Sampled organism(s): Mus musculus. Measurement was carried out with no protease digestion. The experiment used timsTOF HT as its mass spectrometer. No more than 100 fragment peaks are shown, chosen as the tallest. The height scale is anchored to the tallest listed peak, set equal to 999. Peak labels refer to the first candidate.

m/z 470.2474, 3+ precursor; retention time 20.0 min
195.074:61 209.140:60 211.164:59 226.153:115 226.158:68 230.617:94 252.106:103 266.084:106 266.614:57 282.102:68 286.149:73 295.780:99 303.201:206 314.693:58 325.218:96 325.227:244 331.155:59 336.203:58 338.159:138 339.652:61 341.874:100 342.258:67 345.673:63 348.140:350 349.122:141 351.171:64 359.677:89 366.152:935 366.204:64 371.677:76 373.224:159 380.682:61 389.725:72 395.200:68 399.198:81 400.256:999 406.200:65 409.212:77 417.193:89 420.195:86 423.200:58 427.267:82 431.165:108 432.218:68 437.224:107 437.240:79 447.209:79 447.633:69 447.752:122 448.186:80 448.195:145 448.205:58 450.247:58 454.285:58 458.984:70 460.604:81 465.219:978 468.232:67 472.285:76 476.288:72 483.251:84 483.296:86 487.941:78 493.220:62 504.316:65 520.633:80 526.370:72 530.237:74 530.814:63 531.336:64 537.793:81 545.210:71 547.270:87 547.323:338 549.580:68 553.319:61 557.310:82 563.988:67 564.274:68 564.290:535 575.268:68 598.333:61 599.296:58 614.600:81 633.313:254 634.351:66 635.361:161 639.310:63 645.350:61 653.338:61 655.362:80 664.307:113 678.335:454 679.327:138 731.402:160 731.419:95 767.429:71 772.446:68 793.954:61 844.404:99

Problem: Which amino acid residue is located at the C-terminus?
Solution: It is glycine (G).

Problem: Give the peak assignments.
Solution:
y3	303.201
y4	400.256
y5	547.323
y6	634.351
y7	731.402
y7^2	366.204
b3	366.152
b4	465.219
b5	564.290
b6	678.335
b3-H2O	348.140
b3-NH3	349.122
b4-H2O	447.209
b4-NH3	448.195
b5-NH3	547.270
b6-NH3^2	331.155
b8-H2O	844.404
b8-NH3^2	423.200
a3	338.159
a4	437.224
internal PK	226.153
internal NH	252.106
internal HVV	336.203
internal FPK	373.224
internal NHVV	450.247
internal PSFPK	557.310

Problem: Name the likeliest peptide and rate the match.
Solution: {"NNHVVNPSFPKVG": "firm"}

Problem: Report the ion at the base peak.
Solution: The annotation at m/z 400.256 is y4, which stands for the last 4 residues (PKVG), charge 1+.